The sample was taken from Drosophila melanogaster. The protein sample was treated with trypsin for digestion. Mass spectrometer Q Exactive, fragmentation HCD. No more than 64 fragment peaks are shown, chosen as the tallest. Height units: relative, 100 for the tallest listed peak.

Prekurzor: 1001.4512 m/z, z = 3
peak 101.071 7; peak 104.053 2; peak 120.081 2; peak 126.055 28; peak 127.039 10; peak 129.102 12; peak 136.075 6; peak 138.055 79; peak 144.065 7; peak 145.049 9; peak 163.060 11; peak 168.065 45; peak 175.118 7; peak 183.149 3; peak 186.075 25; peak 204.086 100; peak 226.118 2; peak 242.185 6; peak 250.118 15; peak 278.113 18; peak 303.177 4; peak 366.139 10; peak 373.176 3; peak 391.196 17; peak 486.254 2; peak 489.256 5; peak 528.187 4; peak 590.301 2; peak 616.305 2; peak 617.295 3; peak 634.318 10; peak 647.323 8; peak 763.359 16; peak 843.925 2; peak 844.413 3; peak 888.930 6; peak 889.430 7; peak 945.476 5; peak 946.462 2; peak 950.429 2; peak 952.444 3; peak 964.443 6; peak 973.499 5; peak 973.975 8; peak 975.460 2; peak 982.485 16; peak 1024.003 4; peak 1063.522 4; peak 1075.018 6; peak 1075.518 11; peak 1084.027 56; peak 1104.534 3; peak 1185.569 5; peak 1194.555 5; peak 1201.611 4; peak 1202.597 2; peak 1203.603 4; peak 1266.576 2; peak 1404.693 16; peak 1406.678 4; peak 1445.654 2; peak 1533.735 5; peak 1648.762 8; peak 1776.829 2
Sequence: NYLKDEPIMVNGTWQR with an N-glycan of about 1038 Da, composition not settled
Confidence in the match: 0.90
Observed mass: 3001.332 Da
Fragment assignments:
y1	175.118
y2	303.177
y3	489.256
y4	590.301
y5	647.323
y10	1201.611
y14^2+	843.925
b2	278.113
b3	391.196
b5	634.318
b6	763.359
b8	973.499
b9	1104.534
b10	1203.603
b5-18	616.305
b5-17	617.295
b6-18^2+	373.176
a2	250.118
ox HexNAc fragment	138.055
ox HexNAc fragment	144.065
ox HexNAc-2H2O	168.065
ox HexNAc-H2O	186.075
ox HexNAc	204.086
ox HexHexNAc	366.139
ox Hex2HexNAc	528.187
Y0^2+	982.485
Y1^2+	1084.027
Y2^2+	1185.569
int LK	242.185
int LKDE	486.254
imm. Q	101.071
imm. M	104.053
imm. Y	136.075